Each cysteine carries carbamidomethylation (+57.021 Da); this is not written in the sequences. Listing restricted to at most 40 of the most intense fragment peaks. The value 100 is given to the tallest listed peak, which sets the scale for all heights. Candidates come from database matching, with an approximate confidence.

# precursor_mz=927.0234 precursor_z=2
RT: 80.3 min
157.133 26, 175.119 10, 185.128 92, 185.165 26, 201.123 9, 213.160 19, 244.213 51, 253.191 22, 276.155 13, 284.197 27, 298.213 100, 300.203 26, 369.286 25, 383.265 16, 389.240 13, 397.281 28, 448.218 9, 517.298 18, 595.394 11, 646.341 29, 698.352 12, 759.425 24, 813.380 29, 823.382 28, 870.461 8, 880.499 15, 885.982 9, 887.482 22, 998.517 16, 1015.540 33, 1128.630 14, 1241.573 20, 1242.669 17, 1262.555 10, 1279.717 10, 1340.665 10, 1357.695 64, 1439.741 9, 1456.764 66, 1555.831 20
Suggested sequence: IALVVDNLQQLEQLEK (0.99)
Modifications: none
Calculated mass: 1852.0306 Da
Precursor mass error: +0.9 ppm
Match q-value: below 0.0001
Protein match: peptidyl-tRNA hydrolase (EHI_098230, C4LXA6)
Order not fixed by the main ion series: I1-A2, E15-K16
Fragment assignments:
157.13  a2+
185.13  b2+
185.17  internal LV-CO
213.16  internal LV
276.16  y2+
284.20  internal ALV
298.21  b3+
369.29  a4+
383.27  internal ALVV
389.24  y3+
397.28  b4+
517.30  y4+
646.34  y5+
759.43  y6+
870.46  y7-NH3+
887.48  y7+
998.52  y8-NH3+
1015.54  y8+
1128.63  y9+
1242.67  y10+
1340.67  y11-NH3+
1357.70  y11+
1439.74  y12-NH3+
1456.76  y12+
1555.83  y13+

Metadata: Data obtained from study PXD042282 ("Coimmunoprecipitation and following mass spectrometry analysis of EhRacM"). The sample was prepared from Entamoeba histolytica HM-1:IMSS. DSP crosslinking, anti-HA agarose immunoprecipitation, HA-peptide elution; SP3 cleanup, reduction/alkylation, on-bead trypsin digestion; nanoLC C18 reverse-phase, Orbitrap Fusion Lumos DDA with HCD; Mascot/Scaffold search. Sample conditions: strain: HM-1:IMSS; material: trophozoites; genotype: empty vector (pEhEx-HA mock); treatment: DSP crosslinking; medium: BIS medium; extract: anti-HA co-immunoprecipitation eluate. Proteins were cut into peptides with trypsin. Spectra from Orbitrap Fusion Lumos.